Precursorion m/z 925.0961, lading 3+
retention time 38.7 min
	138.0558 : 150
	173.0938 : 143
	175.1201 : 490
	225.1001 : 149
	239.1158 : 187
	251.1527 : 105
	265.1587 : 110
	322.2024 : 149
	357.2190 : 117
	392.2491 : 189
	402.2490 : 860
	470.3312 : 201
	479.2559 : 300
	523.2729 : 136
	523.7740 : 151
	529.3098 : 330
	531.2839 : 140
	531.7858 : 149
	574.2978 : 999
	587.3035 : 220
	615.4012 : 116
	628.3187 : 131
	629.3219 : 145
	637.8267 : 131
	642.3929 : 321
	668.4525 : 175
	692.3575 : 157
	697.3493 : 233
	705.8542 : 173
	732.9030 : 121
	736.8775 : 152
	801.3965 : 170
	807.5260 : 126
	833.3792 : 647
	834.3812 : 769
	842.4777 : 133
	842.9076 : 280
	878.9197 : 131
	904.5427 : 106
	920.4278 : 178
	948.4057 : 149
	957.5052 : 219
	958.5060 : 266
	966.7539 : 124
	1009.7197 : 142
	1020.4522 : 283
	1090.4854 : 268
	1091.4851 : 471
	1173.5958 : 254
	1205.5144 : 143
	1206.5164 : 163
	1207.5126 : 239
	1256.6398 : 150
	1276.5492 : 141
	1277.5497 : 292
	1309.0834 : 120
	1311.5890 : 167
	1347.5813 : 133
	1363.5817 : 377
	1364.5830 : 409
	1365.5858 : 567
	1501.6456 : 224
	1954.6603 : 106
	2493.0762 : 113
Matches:
- [TMTpro]-SHLAEDSQTHSADAADGSDGDLNR (0.99)
Monoisotopic mass: 2772.2508 Da
Precursor mass error: +5.7 ppm
Matched intensity: 59%
Bond coverage: 15 of 23
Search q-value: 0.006
Protein: Ankyrin-2 (Ank2, Q8C8R3)
Neutral mass: 2772.266 Da
Order not fixed by the main ion series: S7-H10, G17-D19, G20-D21, L22-N23
Explained peaks: 175.12 (y1) | 225.10 (int. HS) | 239.12 (int. TH) | 251.15 (int. HL) | 265.16 (b2 2+) | 357.22 (b4 2+) | 392.25 (b1) | 402.25 (y3) | 479.26 (b6 2+) | 529.31 (b2) | 574.30 (y5) | 628.32 (b9-H2O 2+) | 642.39 (b3) | 697.35 (b10-NH3 2+) | 705.85 (b10 2+) | 833.38 (y8) | 842.48 (b5) | 948.41 (y9) | 957.51 (b6) | 958.51 (b6 isotope) | 1090.49 (y11) | 1091.49 (b19-H2O 2+) | 1205.51 (y12) | 1206.52 (y12 isotope) | 1207.51 (y12 2nd isotope) | 1276.55 (y13) | 1363.58 (y14) | 1364.58 (y14 isotope) | 1365.59 (y14 2nd isotope)

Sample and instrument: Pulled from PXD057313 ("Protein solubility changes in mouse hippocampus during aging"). Taxonomy: Mus musculus. Experimental condition: run type: fraction series; material: hippocampus; fraction: 13. Digestion: trypsin. Acquired on Orbitrap Exploris 480 with HCD.